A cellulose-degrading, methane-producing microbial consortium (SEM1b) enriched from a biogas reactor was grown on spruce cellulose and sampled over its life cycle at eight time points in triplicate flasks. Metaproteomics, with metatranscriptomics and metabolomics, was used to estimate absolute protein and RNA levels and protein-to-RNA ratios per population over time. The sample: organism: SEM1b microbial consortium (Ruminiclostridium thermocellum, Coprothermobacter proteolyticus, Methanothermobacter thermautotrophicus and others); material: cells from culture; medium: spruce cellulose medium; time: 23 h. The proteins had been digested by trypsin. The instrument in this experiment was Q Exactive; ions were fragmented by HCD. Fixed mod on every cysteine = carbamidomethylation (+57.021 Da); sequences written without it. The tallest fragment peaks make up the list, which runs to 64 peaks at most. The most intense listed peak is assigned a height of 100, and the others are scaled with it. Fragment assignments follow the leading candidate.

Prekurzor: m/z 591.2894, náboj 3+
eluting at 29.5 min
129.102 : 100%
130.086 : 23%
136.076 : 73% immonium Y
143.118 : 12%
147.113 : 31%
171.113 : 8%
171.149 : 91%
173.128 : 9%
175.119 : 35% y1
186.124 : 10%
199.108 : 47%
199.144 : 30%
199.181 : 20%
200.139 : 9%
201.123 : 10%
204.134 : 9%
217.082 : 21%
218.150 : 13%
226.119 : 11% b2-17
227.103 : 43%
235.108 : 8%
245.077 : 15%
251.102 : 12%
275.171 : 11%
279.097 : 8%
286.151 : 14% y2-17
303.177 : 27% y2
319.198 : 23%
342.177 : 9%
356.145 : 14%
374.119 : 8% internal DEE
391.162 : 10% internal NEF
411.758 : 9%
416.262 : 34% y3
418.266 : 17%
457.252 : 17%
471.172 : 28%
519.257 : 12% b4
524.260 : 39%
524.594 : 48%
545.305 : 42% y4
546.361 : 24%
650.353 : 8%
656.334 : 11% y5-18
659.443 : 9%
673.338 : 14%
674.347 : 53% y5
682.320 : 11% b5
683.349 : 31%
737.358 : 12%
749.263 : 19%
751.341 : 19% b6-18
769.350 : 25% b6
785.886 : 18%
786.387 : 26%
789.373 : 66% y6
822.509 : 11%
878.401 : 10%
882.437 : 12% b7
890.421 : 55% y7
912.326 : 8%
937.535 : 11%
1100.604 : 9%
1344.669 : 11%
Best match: KNEFYSLTDEEIQR
Reliability: secure
Monoisotopic mass: 1770.8424 Da | Intensity explained: 35% | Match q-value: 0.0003 | Taxon: Acetivibrio thermocellus | Stretches of unproven order: K1-F4
Likely co-fragmented peptide: VVPEEDYDYIKVTAK (3+, m/z 590.31): 147.113 -> y1 | 199.144 -> b2 | 218.150 -> y2 | 319.198 -> y3 | 418.266 -> y4 | 546.361 -> y5 | 659.443 -> y6 | 822.509 -> y7 | 937.535 -> y8 | 1100.604 -> y9 | 1344.669 -> y11